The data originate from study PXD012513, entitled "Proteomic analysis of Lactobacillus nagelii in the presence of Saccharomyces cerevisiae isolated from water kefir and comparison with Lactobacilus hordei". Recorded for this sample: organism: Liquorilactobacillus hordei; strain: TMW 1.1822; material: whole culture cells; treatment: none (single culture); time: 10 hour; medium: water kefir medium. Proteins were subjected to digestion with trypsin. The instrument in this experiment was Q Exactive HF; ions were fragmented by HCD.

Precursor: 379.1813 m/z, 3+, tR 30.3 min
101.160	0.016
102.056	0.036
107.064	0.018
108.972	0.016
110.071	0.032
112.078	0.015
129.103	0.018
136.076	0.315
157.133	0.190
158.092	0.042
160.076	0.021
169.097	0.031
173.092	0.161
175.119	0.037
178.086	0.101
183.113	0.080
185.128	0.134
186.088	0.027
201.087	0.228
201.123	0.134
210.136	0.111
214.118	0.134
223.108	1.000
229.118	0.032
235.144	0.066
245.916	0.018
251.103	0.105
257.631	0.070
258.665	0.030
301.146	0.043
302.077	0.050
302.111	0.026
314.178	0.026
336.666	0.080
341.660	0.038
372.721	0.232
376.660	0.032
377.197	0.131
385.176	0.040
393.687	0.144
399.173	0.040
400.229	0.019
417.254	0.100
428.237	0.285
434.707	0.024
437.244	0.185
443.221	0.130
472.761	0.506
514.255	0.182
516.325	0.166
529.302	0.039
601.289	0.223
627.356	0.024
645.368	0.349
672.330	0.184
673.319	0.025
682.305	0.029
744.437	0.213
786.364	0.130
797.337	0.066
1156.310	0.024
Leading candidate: SYVNASHAMR
Est. probability: 0.99
Alternatives: none
Mods: none; Formula: C47H74N16O15S; Theoretical neutral mass: 1134.5240 Da; Error: -1.7 ppm; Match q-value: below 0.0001; Organism: Liquorilactobacillus hordei; Precursor neutral mass: 1134.522 Da
Annotation:
110.07	imm. H
136.08	imm. Y
158.09	y1-NH3
175.12	y1
186.09	int(NA)
214.12	int(VN)
223.11	a2
251.10	b2
257.63	y4 2+
301.15	y5 2+
336.67	y6 2+
377.20	y3
385.18	y7-NH3 2+
393.69	y7 2+
434.71	y8-NH3 2+
443.22	y8 2+
514.26	y4
601.29	y5
672.33	y6
786.36	y7